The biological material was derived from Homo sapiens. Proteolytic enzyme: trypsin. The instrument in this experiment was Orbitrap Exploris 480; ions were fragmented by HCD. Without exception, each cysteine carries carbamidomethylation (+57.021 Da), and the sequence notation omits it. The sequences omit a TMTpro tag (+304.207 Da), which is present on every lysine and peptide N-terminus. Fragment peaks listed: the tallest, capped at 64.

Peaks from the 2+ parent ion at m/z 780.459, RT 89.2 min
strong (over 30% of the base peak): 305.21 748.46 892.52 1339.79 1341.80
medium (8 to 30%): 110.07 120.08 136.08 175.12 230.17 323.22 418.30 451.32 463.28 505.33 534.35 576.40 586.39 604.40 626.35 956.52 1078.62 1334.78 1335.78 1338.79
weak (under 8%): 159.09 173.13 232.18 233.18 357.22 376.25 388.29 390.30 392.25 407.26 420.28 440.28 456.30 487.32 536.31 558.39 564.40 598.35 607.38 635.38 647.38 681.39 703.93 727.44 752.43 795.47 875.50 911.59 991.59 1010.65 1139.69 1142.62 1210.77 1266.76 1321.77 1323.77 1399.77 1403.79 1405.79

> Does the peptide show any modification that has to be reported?
Yes. To report: oxidation on M10.

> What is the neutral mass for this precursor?
1558.903 Da. Working: subtract the proton mass 1.00728 from the m/z, then multiply by 2.

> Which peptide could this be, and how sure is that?
LSVPPLVEVM(ox)R
Match confidence: very strong
Other possibilities: none

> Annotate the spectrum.
y(1)+ (175.12); intact tag (305.21); y(3)-CH4SO+ (357.22); a(1)+ (390.30); b(1)+ (418.30); b(2)-H2O+ (487.32); b(2)+ (505.33); a(3)+ (576.40); b(3)-H2O+ (586.39); b(3)+ (604.40); p-CH4SO++ (748.46); y(7)-CH4SO+ (795.47); y(8)-CH4SO+ (892.52); b(6)+ (911.59); y(8)+ (956.52); y(9)-CH4SO+ (991.59); b(7)+ (1010.65); y(10)-CH4SO+ (1078.62); b(8)+ (1139.69); y(10)+ (1142.62)

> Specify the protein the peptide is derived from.
Basal cell adhesion molecule (BCAM, P50895), residues 35 to 45.

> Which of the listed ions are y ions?
y1, y8 and y10.

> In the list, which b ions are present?
b1, b2, b3, b6, b7 and b8.

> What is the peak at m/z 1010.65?
m/z 1010.65, ion b(7)+, the first 7 residues (LSVPPLV), charge 1+.